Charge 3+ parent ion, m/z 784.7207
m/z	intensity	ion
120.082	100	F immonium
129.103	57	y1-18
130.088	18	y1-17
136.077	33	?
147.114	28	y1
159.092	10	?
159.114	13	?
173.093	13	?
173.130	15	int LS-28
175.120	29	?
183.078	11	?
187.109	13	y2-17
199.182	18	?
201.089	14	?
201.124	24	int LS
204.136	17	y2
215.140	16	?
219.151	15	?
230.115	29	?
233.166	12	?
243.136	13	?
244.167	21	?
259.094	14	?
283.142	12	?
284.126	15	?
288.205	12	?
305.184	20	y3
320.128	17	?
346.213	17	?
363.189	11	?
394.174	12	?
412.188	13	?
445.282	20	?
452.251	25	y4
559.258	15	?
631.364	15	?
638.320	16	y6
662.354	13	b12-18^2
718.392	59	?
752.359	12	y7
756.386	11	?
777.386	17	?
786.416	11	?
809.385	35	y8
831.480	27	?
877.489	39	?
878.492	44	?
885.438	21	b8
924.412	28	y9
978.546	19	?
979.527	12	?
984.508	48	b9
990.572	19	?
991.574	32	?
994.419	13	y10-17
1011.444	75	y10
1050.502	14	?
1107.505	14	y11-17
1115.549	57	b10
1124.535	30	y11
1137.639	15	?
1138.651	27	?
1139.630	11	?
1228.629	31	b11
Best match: KDLGINDEVMLLSDGNGEFTGK
Match confidence: 0.99
Other possibilities: none found
Theoretical neutral mass: 2351.1315 Da
Precursor error: +3.7 ppm
Share of listed intensity explained: 48%
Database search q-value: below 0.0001
Protein: Peroxiredoxin-2E, chloroplastic (PRXIIE, Q949U7)
Protein positions: 160-181
Organism: Arabidopsis thaliana
Measured neutral mass: 2351.140 Da

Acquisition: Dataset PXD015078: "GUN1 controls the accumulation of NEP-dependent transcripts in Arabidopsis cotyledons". The analysed material came from Arabidopsis thaliana. The sample was digested using trypsin. MS used: Q Exactive.